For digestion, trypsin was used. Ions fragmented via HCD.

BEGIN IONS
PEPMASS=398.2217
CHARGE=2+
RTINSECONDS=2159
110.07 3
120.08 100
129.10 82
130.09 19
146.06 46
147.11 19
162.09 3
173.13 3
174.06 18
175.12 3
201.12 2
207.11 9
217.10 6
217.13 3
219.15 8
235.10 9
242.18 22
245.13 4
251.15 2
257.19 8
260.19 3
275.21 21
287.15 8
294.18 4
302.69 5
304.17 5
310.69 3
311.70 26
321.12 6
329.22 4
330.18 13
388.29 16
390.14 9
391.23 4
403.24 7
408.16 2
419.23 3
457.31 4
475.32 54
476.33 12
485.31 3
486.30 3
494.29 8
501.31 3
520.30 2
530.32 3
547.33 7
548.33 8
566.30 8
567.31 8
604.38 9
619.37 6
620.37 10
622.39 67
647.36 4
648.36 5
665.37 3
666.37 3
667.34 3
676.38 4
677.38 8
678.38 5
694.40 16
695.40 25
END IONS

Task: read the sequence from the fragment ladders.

Charge 2+ and m/z 398.2217 put the neutral mass of the precursor at 794.429 Da.

y ladder, starting at 19.018 for water plus a proton, read from the C-terminus:
y1 147.11: +128.09 = K
y2 275.21: +128.10 = K
y3 388.29: +113.08 = L/I
y4 475.32: +87.03 = S
y5 622.39: +147.07 = F
From the final y ion to the whole peptide (MH+): 173.05 = M with the terminal +42.01

b ions: N-terminus first, starting mass one proton (1.007):
b1 174.06: +173.05 = M with the terminal +42.01
b2 321.12: +147.06 = F
b3 408.16: +87.04 = S
From the final b ion to the full peptide (MH+, water subtracted): 369.27 = residues not identified by this step

This spectrum was matched to (ac)-MFSLKK, which has a computed mass of 794.436 Da. The ladders do not distinguish L from I.

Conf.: confident
Assigned peaks: 120.08 [immonium F], 129.10 [y1-H2O+], 130.09 [y1-NH3+], 146.06 [a1+], 147.11 [y1+], 173.13 [int(SL-CO)], 174.06 [b1+], 201.12 [int(SL)], 207.11 [int(FS-CO)], 217.10 [int(FS-H2O)], 235.10 [int(FS)], 242.18 [int(LK)], 257.19 [y2-H2O+], 275.21 [y2+], 302.69 [y5-H2O++], 311.70 [y5++], 321.12 [b2+], 329.22 [int(SLK)], 388.29 [y3+], 390.14 [b3-H2O+], 408.16 [b3+], 457.31 [y4-H2O+], 475.32 [y4+], 604.38 [y5-H2O+], 622.39 [y5+]